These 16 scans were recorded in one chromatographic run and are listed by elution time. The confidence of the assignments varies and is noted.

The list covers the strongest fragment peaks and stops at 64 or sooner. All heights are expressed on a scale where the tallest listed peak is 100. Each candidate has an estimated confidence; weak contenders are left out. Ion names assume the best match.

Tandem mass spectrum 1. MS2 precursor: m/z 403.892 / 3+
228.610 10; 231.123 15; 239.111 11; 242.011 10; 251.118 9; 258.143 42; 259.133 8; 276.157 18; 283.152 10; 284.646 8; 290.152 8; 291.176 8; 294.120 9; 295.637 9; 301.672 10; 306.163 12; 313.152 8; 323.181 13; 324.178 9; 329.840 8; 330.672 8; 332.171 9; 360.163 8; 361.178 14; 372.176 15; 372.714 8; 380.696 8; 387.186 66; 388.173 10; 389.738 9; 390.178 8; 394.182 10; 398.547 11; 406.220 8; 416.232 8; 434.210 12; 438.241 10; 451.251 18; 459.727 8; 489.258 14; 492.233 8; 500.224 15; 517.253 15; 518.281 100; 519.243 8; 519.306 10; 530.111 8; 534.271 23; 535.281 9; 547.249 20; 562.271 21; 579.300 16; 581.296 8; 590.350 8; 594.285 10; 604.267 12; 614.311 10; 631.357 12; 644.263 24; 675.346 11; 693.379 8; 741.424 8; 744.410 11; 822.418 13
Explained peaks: 518.281 y_4; 387.186 y_3-H2O; 258.143 y_2-H2O; 562.271 b_4-NH3; 276.157 y_2; 579.300 b_4; 372.176 internal-LEE; 323.181 b_2; 434.210 b_3-NH3; 631.357 y_5; 675.346 b_5-NH3; 394.182 internal-HQQ; 388.173 y_3-NH3; 290.152 b_4^2+; 259.133 y_2-NH3; 741.424 y_6-H2O
Potential peptides:
* (cam)-KHQQLLEEK: 50%
* KH(cam)QQLLEEK: 5%
Measured neutral mass: 1208.654 Da

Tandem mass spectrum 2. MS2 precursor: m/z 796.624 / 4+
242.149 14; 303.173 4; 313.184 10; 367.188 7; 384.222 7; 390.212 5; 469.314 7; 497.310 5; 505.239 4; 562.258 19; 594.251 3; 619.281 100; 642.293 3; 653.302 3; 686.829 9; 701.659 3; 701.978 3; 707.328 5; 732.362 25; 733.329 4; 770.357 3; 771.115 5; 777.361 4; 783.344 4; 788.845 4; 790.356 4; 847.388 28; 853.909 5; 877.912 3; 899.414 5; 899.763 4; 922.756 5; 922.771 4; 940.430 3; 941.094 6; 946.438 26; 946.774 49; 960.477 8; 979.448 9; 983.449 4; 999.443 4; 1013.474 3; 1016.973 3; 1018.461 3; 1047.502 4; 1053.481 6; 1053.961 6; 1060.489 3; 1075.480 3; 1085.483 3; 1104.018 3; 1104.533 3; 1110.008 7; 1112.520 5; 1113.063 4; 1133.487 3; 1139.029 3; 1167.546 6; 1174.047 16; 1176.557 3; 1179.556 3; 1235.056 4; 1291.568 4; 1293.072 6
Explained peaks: 619.281 y_7; 847.388 y_9; 946.438 b_18-NH3^2+; 732.362 y_8; 562.258 y_6; 242.149 b_2; 313.184 b_3; 686.829 y_15^2+; 960.477 y_10; 384.222 b_4; 469.314 a_5; 390.212 y_4; 1112.520 b_22^2+; 497.310 b_5; 505.239 y_5; 303.173 y_3; 1047.502 y_11; 983.449 b_19^2+; 1060.489 b_21-NH3^2+; 1104.533 y_12
Potential peptides:
* LQAALDDEEAGGRPAM(cam)EPGNGSLDLGGDSAGR: 15%
* LQAALDDE(cam)EAGGRPAMEPGNGSLDLGGDSAGR: 15%
* LQAALDDEE(cam)AGGRPAMEPGNGSLDLGGDSAGR: 15%
* LQAALDDEEAGGRPAME(cam)PGNGSLDLGGDSAGR: 10%
Measured neutral mass: 3182.467 Da

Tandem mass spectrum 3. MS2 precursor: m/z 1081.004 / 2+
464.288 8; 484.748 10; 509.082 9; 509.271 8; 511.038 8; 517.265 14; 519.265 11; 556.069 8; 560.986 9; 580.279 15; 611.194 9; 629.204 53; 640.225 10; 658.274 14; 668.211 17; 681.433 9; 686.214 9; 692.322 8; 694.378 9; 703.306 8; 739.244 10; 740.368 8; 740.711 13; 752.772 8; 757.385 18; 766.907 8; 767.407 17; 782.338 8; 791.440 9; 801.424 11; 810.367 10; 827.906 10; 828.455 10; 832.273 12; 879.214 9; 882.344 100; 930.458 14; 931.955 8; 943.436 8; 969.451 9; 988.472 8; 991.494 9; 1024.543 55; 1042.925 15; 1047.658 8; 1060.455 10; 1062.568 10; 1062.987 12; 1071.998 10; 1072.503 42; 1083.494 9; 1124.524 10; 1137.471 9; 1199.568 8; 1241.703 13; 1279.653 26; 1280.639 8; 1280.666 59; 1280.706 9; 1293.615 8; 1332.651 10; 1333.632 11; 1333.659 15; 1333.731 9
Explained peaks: 882.344 b_9; 1024.543 y_11; 629.204 b_6; 1072.503 prec-NH3^2+; 1279.653 y_14; 757.385 y_8; 668.211 b_7-H2O; 930.458 y_20^2+; 1071.998 prec-H2O^2+; 1137.471 b_12; 686.214 b_7; 611.194 b_6-H2O; 766.907 y_17^2+; 509.271 internal-PGLPGS; 740.368 y_8-NH3
Potential peptides:
* ADDPDDGPVPGTPGLPGSTGNPK: 90%
Modifications: none
Protein: Protein spinster homolog 1 (SPNS1, Q9H2V7)
Position in protein: 13-35
Protein's organism: Homo sapiens
Measured neutral mass: 2159.993 Da
Cleavage: one end was not made by the enzyme
Stretches of unproven order: A1-D3, P4-D6, P8-V9, P10-T12, P13-L15, P16-K23

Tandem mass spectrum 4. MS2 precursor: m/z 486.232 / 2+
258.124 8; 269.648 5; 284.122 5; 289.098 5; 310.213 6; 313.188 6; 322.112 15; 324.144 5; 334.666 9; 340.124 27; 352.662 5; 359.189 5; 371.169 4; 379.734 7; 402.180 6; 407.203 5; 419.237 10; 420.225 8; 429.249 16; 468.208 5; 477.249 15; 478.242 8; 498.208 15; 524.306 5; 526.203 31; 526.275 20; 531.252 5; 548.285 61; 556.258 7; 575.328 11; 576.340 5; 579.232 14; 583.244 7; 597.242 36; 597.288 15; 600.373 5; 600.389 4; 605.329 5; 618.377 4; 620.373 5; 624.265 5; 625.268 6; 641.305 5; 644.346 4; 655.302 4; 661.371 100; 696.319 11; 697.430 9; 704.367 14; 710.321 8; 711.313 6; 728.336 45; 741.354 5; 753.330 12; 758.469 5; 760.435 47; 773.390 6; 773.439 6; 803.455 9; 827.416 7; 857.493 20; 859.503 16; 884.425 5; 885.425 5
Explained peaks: 728.336 y_6; 526.275 y_4; 710.321 y_6-H2O; 827.416 y_7; 583.244 b_6; 885.425 y_8 iso1; 884.425 y_8; 641.305 y_5
Potential peptides:
* SGVSDHWAL: 90%
Modifications: none
Protein: Methylcrotonoyl-CoA carboxylase beta chain, mitochondrial (MCCC2, Q9HCC0)
Position in protein: 270-278
Protein's organism: Homo sapiens
Measured neutral mass: 970.449 Da
Cleavage: one end was not made by the enzyme
Stretches of unproven order: W7-L9

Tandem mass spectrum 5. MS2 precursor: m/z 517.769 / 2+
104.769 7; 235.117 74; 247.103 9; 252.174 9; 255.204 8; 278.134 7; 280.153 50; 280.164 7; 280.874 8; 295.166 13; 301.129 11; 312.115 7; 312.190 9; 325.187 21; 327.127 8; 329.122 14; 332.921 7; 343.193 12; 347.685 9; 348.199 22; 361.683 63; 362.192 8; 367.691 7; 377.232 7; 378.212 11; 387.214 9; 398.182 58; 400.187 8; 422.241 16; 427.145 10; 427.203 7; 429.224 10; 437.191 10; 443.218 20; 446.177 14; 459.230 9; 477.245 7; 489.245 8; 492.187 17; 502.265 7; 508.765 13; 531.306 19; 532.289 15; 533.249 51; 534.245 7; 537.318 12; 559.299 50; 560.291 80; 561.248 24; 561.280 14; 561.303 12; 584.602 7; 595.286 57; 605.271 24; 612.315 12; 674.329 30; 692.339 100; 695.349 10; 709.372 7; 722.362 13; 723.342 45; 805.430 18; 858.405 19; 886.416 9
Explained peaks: 692.339 y_5; 560.291 b_5-NH3; 235.117 internal-PH; 361.683 b_6-H2O^2+; 398.182 internal-PHY; 595.286 y_4; 280.153 b_5-H2O^2+; 559.299 b_5-H2O; 723.342 b_6-NH3; 561.248 internal-PHYY; 325.187 b_3-H2O; 443.218 b_7-H2O^2+; 805.430 y_6; 422.241 b_4-H2O; 722.362 b_6-H2O; 295.166 y_2; 508.765 prec-H2O^2+; 343.193 b_3; 301.129 internal-HY; 886.416 b_7-NH3; 312.190 internal-TIP
Potential peptides:
* QTIPHYYL: 95%
Modifications: none
Protein: Dihydrolipoyllysine-residue acetyltransferase component of pyruvate dehydrogenase complex, mitochondrial (DLAT, P10515)
Position in protein: 441-448
Protein's organism: Homo sapiens
Measured neutral mass: 1033.523 Da
Cleavage: one end was not made by the enzyme
Stretches of unproven order: Q1-T2, H5-Y6, Y7-L8

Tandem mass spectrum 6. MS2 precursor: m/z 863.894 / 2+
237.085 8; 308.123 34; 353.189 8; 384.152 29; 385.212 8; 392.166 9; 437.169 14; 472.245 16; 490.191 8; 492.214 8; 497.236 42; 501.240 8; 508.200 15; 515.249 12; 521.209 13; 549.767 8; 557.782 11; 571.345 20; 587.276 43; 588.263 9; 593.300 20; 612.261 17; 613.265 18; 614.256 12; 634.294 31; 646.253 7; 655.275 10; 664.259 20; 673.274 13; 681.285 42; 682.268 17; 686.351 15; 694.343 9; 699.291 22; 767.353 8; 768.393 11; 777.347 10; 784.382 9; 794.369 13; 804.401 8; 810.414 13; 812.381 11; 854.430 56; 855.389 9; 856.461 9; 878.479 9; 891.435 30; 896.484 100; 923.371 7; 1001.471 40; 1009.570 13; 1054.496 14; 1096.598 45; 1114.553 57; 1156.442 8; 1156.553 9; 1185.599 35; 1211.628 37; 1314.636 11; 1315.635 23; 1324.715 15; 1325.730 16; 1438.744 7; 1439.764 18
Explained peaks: 634.294 y_5; 891.435 y_8; 1054.496 y_9; 521.209 y_4; 673.274 b_6; 655.275 b_6-H2O; 804.401 y_7; 923.371 b_8
Potential peptides:
* (cam)-GVNEDTYSGILDC(cam)AR: 30%
Measured neutral mass: 1725.773 Da

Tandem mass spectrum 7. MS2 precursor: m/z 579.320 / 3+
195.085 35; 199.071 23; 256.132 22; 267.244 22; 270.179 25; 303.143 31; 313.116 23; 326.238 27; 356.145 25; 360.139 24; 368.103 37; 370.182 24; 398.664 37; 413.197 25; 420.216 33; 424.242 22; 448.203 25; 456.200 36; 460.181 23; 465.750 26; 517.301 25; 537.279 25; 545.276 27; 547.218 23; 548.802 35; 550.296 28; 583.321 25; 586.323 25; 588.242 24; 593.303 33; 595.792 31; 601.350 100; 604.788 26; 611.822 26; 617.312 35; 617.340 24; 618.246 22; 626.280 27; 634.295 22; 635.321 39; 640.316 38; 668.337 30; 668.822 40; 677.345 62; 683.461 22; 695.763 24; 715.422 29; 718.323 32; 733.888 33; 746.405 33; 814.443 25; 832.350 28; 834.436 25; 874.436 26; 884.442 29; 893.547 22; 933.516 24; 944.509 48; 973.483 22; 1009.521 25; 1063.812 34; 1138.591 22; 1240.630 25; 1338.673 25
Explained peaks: 677.345 y_11^2+; 668.822 y_11-NH3^2+; 733.888 y_12^2+; 668.337 y_11-H2O^2+; 270.179 b_2; 617.340 y_5-NH3; 1138.591 y_9
Potential peptides:
* (cam)-LVINTEEVFRPYAK: 25%
Measured neutral mass: 1734.938 Da

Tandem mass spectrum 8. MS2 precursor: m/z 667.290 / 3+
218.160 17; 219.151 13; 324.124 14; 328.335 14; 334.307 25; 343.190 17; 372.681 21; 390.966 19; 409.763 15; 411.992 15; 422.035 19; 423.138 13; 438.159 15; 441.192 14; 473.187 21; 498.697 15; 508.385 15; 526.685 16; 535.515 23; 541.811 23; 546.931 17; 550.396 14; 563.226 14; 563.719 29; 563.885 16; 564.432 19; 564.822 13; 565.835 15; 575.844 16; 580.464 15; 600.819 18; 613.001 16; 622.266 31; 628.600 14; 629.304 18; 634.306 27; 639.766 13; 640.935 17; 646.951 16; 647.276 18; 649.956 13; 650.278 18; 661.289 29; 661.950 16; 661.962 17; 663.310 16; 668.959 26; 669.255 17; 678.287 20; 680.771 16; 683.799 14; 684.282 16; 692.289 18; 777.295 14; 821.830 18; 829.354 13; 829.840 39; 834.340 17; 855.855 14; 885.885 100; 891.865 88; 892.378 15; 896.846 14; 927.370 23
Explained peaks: 885.885 y_15^2+; 661.289 prec-H2O^3+; 634.306 y_6; 372.681 y_7-H2O^2+; 829.354 y_14^2+
Potential peptides:
* TQLEELEDELQATEDAK with a calcium ion in place of two protons (+37.947 Da); the site is not settled: 30%
Measured neutral mass: 1998.848 Da

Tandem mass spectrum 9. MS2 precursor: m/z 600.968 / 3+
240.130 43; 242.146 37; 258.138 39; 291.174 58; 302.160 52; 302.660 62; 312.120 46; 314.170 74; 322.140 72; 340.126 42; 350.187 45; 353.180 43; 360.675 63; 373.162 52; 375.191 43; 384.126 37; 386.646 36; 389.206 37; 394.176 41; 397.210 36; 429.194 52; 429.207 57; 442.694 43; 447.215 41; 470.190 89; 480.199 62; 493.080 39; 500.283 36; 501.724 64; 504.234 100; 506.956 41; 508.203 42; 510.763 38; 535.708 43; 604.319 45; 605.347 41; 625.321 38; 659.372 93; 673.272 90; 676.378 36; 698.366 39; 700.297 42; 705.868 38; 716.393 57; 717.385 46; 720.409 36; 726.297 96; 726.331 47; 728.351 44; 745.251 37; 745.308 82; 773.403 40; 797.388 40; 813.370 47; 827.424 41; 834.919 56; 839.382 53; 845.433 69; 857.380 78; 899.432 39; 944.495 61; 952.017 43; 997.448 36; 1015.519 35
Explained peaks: 726.297 b_7-H2O; 659.372 y_6; 673.272 b_6; 857.380 b_8; 314.170 internal-EAI; 845.433 y_7; 944.495 y_8; 429.207 y_4-H2O; 839.382 b_8-H2O; 827.424 y_7-H2O; 447.215 y_4
Potential peptides:
* EEVGEEAIVE(cam)LVENGK: 30%
Measured neutral mass: 1799.882 Da

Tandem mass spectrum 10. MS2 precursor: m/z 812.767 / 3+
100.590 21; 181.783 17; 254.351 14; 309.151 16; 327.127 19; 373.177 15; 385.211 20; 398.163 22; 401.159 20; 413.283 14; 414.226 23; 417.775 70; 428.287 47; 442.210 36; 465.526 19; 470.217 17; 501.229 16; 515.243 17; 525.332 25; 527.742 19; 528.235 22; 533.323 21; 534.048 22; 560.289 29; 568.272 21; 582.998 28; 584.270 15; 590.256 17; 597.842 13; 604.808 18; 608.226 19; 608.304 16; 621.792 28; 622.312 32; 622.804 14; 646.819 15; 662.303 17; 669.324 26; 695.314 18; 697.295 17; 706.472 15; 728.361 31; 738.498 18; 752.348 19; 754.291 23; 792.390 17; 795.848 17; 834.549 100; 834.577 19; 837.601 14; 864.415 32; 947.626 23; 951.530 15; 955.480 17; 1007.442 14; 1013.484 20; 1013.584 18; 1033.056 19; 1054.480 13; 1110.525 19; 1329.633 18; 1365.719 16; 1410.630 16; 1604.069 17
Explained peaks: 834.549 y_8; 417.775 y_8^2+; 428.287 y_4; 728.361 b_7; 947.626 y_9; 1329.633 b_13; 501.229 b_5; 373.177 b_4; 597.842 y_11^2+; 1054.480 b_10-H2O
Potential peptides:
* STPSQQVQESVASC(cam)LPPLVPAIK: 90%
Modifications: carbamidomethylation on C14
Protein: Stalled ribosome sensor GCN1 (GCN1, Q92616)
Position in protein: 1349-1371
Protein's organism: Homo sapiens
Measured neutral mass: 2435.279 Da
Cleavage: one end was not made by the enzyme
Stretches of unproven order: S1-S4, Q6-V7, Q8-A12, P16-V19, P20-K23

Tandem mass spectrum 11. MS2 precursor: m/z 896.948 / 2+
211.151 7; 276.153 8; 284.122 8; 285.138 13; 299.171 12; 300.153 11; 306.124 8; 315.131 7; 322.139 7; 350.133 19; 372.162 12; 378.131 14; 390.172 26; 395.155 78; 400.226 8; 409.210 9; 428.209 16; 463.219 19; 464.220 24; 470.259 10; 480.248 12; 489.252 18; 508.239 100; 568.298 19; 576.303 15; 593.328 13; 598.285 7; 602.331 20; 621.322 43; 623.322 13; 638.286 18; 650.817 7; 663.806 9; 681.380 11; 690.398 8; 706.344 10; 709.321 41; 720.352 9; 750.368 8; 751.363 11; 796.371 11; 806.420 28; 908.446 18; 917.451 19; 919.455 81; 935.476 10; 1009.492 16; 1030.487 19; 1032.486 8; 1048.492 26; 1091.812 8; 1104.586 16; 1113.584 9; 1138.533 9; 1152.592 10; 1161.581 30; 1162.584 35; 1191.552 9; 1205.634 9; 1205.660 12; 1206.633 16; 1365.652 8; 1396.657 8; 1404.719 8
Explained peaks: 806.420 y_7; 390.172 y_3; 602.331 y_5; 917.451 y_8-NH3; 489.252 y_4; 428.209 b_4; 1104.586 y_10; 372.162 y_3-H2O; 796.371 y_14-NH3^2+; 300.153 b_3; 1205.634 y_11; 1191.552 b_11; 1365.652 y_12
Potential peptides:
* LADQC(cam)TGLQGFLVFHS: 90%
Modifications: carbamidomethylation on C5
Measured neutral mass: 1791.881 Da
Cleavage: one end was not made by the enzyme
Stretches of unproven order: L1-D3, G7-Q9, G10-F11, F14-S16

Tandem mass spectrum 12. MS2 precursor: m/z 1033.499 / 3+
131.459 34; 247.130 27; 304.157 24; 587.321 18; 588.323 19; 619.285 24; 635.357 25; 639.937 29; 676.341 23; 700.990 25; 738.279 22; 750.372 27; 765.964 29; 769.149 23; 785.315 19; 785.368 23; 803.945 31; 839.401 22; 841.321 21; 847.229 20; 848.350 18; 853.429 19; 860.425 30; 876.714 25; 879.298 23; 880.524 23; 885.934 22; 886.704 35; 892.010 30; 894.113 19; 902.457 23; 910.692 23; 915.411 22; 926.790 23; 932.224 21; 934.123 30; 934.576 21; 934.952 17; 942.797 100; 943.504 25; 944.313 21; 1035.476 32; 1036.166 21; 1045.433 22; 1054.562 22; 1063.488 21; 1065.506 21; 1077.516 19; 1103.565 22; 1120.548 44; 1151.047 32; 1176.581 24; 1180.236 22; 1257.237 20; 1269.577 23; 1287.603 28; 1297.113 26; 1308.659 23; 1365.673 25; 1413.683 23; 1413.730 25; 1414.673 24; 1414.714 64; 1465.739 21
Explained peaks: 860.425 b_7; 619.285 b_5; 1176.581 y_20^2+; 785.368 y_13^2+; 1063.488 y_18^2+; 1077.516 y_9; 934.952 y_16^2+
Potential peptides:
* C(cam)IPTFQLLEQQNGLQNHPDTVDDLFR: 60%
Measured neutral mass: 3097.475 Da

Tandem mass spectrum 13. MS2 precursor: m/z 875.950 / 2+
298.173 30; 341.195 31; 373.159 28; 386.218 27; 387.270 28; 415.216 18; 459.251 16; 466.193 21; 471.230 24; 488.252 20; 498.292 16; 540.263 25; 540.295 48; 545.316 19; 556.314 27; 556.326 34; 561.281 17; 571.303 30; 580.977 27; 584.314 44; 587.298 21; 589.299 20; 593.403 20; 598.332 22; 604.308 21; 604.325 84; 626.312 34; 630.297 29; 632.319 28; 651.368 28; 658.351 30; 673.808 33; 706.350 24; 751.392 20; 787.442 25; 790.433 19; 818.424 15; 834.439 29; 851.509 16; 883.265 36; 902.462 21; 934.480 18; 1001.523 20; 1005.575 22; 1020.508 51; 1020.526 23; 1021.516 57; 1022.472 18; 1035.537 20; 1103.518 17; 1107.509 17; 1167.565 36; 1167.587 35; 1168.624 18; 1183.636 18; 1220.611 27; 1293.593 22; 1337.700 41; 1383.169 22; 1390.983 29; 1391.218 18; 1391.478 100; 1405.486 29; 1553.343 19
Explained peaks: 604.325 y_5; 1021.516 y_9 iso1; 1020.508 y_9; 584.314 b_6; 1337.700 y_12; 1167.587 y_10; 556.326 a_6; 387.270 y_3; 632.319 y_11-NH3^2+; 471.230 b_5; 587.298 y_5-NH3; 818.424 b_8
Potential peptides:
* AVWGGLFSTIDC(cam)GLVR: 85%
Modifications: carbamidomethylation on C12
Protein: Mitochondrial import inner membrane translocase subunit Tim17-B (TIMM17B, O60830)
Position in protein: 67-82
Protein's organism: Homo sapiens
Measured neutral mass: 1749.885 Da
Cleavage: one end was not made by the enzyme
Stretches of unproven order: A1-G4, T9-D11, C12-G13, L14-R16

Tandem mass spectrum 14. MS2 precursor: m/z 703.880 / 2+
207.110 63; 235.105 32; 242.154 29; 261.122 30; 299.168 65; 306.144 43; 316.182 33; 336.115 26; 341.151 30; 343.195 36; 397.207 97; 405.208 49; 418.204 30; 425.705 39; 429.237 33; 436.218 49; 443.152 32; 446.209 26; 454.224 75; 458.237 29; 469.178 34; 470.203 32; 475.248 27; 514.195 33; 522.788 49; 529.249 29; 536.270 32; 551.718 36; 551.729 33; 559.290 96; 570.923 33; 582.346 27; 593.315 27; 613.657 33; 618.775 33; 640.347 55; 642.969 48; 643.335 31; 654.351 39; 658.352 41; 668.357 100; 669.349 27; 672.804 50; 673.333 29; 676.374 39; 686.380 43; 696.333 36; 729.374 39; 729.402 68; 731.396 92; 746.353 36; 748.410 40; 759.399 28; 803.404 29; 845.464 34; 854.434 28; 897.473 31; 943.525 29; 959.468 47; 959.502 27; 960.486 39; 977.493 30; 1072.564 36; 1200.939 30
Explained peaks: 731.396 y_7; 729.402 b_8-H2O; 299.168 y_3-H2O; 207.110 a_2; 405.208 b_4; 959.468 b_10-H2O; 306.144 b_3; 658.352 b_7-H2O; 676.374 b_7; 1072.564 b_11-H2O; 343.195 internal-TIQ; 235.105 b_2; 643.335 y_6-NH3; 977.493 b_10
Potential peptides:
* SFAVGTLAETIQGL: 75%
Measured neutral mass: 1405.745 Da

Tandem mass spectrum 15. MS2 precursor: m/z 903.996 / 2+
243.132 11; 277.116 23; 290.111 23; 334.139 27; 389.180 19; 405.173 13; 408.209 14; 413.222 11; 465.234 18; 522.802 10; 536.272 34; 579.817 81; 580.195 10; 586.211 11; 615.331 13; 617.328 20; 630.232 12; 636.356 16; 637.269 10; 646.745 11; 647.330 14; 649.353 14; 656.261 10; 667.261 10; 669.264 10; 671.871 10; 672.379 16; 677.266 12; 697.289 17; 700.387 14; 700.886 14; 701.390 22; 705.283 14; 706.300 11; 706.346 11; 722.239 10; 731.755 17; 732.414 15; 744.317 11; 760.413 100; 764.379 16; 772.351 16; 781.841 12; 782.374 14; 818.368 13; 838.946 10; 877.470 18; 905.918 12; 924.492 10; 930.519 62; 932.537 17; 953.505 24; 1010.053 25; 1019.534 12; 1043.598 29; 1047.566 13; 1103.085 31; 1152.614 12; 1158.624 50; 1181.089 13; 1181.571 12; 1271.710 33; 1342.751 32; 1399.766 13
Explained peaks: 760.413 b_7; 579.817 b_11^2+; 930.519 b_9; 1158.624 b_11; 536.272 y_5; 1271.710 b_12; 1342.751 b_13; 1043.598 b_10; 334.139 internal-GFE; 277.116 internal-FE; 701.390 b_14^2+ iso2; 465.234 y_4; 877.470 y_8; 764.379 y_7; 636.356 b_12^2+; 732.414 a_7; 408.209 y_3; 649.353 y_6; 647.330 b_6; 700.886 b_14^2+ iso1; 700.387 b_14^2+; 405.173 internal-AGFE; 1047.566 y_10; 1399.766 b_14; 243.132 y_2-H2O; 413.222 b_4; 671.871 b_13^2+
Potential peptides:
* RQGASFIGILDIAGFEI: 50%
* RQGASFLGILDIAGFEI: 50%
Measured neutral mass: 1805.977 Da

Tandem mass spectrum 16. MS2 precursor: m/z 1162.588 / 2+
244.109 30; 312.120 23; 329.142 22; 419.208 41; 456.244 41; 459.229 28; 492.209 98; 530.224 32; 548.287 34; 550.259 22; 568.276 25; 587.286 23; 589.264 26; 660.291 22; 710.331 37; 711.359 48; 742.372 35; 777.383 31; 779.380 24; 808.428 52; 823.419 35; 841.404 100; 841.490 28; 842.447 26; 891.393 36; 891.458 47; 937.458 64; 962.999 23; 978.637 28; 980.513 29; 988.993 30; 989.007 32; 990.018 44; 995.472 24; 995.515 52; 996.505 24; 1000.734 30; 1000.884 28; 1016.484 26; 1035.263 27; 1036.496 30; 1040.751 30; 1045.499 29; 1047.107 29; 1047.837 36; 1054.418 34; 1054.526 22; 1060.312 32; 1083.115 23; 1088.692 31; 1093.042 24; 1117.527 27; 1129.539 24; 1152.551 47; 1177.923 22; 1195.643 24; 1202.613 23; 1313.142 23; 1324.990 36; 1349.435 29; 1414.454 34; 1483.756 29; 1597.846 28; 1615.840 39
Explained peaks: 841.404 b_7; 937.458 b_8-NH3; 995.515 y_9; 456.244 b_4; 419.208 y_4; 710.331 y_6; 823.419 y_7; 1483.756 y_13
Potential peptides:
* LDNLQQEIDFLTALYQAELS: 90%
Modifications: none
Protein: Keratin, type II cytoskeletal 1 (KRT1, P04264)
Position in protein: 305-324
Protein's organism: Homo sapiens
Measured neutral mass: 2323.161 Da
Cleavage: one end was not made by the enzyme
Stretches of unproven order: L1-L4, Q5-E7, I8-L11, T12-A13, Y15-Q16, A17-S20

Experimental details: The sample derives from Homo sapiens. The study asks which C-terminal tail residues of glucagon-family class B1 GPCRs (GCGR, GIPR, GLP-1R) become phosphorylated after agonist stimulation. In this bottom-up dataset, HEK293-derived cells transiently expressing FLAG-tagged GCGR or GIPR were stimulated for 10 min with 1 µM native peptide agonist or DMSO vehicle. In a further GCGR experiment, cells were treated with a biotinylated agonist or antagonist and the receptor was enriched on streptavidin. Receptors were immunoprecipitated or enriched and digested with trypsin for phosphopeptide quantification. Digested with trypsin.